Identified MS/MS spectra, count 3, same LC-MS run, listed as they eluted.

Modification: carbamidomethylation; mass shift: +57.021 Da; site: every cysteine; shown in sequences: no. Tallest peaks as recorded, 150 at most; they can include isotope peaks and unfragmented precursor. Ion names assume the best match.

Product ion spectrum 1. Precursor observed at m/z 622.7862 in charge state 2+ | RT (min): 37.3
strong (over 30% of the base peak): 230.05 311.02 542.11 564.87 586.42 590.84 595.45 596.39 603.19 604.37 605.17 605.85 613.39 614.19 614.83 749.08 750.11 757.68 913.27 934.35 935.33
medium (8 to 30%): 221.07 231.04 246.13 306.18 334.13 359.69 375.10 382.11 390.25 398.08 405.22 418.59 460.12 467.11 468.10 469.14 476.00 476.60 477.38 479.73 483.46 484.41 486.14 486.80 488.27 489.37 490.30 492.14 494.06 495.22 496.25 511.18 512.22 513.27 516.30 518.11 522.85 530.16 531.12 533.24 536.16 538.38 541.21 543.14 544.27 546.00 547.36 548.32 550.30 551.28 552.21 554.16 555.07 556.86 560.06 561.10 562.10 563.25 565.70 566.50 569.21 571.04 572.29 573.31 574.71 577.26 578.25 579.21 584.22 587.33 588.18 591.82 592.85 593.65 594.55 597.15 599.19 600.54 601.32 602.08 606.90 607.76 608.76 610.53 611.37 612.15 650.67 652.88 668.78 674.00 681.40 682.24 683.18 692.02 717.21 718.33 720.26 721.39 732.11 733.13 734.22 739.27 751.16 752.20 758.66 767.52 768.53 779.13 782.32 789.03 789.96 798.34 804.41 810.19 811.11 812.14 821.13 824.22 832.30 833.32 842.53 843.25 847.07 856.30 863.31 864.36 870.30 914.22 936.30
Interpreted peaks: y2 +AR at 246.13; y3 +E at 375.10; y4 +L at 488.27; y5 +D at 603.19; y6 +M[+15.9949] at 750.11; y7 +I at 863.31; y8 +A at 934.35; b2 +YM[+15.9949] at 311.02; b3 +A at 382.11; b4 +I at 495.22; b7 +M[+15.9949]DL at 870.30; a4 at 467.11; y6 isotope at 751.16; y8 isotope at 935.33
Assignment: YM[+15.9949]AIM[+15.9949]DLEAR
Reliability: 0.99
Next best: nothing close
Formula: C52H85N13O18S2 | Calculated monoisotopic mass: 1243.5577 Da | Error: +0.1 ppm

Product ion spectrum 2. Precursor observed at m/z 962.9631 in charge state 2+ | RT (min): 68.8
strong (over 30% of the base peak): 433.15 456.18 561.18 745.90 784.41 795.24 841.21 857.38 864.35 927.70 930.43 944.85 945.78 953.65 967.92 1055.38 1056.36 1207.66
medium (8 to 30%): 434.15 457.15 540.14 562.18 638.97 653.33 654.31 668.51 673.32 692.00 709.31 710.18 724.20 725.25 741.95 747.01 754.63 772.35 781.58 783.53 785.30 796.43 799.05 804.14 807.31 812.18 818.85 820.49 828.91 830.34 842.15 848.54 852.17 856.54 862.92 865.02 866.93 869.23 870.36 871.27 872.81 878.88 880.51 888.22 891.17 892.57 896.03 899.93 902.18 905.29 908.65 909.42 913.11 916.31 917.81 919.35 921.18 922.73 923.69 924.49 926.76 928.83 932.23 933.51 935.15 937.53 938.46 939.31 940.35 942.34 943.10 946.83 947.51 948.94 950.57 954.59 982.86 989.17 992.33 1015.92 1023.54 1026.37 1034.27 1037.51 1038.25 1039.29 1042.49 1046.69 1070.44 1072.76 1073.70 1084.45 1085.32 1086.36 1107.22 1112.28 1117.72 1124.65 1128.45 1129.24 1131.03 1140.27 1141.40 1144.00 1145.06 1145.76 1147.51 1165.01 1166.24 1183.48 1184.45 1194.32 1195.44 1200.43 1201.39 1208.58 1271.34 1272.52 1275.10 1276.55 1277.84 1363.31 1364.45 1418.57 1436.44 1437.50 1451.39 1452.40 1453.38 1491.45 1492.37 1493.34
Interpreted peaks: y4 at 540.14; y5 +L at 653.33; y6 +M at 784.41; y7 +G at 841.21; y9 +TL at 1055.38; y10 +Q at 1183.48; y15^2 at 857.38; b10 at 1084.45; b12 +GM at 1272.52; b7-H2O at 724.20; precursor-H2O^2 at 953.65; y5 isotope at 654.31; b7-H2O isotope at 725.25; y6 isotope at 785.30; y7 isotope at 842.15; b10 isotope at 1085.32
Assignment: VLEDGDLQTLGMLDYDK
Reliability: 0.99
Next best: nothing close
Formula: C83H133N19O31S | Calculated monoisotopic mass: 1923.9136 Da | Error: -1.0 ppm

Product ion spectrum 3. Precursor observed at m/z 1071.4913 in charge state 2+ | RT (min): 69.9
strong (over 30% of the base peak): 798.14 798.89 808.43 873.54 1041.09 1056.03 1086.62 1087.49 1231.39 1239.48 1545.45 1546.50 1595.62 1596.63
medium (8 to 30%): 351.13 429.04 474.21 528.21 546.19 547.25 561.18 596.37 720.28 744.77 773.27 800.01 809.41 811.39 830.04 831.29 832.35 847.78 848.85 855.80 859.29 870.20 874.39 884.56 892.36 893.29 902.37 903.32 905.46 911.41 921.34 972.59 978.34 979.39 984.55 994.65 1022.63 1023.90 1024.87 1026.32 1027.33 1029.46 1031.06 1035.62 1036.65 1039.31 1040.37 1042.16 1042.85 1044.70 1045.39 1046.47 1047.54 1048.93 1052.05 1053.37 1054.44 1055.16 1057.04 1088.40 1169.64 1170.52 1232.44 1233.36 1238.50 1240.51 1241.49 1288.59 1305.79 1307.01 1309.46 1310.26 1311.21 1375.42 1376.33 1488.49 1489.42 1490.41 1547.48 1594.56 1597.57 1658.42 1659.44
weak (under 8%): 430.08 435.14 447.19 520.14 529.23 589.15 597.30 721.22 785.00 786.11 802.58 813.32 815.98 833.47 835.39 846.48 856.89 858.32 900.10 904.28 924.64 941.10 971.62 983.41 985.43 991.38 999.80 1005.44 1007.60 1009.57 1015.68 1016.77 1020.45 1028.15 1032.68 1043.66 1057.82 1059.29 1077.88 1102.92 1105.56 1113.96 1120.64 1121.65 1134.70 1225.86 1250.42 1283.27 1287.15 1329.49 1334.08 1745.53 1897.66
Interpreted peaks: y3 +WLR at 474.21; y4 +D at 589.15; y5 +M at 720.28; y6 +D at 835.39; y7 +G at 892.36; y8 +Q at 1020.45; y11 +PGG at 1231.39; y13 +PC at 1488.49; y13^2 at 744.77; y14 +G at 1545.45; y14^2 at 773.27; y15 +L at 1658.42; y15^2 at 830.04; y16 +S at 1745.53; y16^2 at 873.54; y18^2 +PI at 978.34; b9 at 911.41; b13 at 1250.42; y9-H2O at 1059.29; y5 isotope at 721.22; y13 isotope at 1489.42; y14 isotope at 1546.50; y15 isotope at 1659.44
Assignment: EGPISLGPCPGGQGDMDWLR
Reliability: 0.90
Next best: nothing close
Formula: C91H140N26O30S2 | Calculated monoisotopic mass: 2140.9670 Da | Error: +0.5 ppm

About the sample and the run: Digestion of the proteins employed trypsin. Dissociation method: CID. Expect fragment mass errors of up to 0.5 m/z.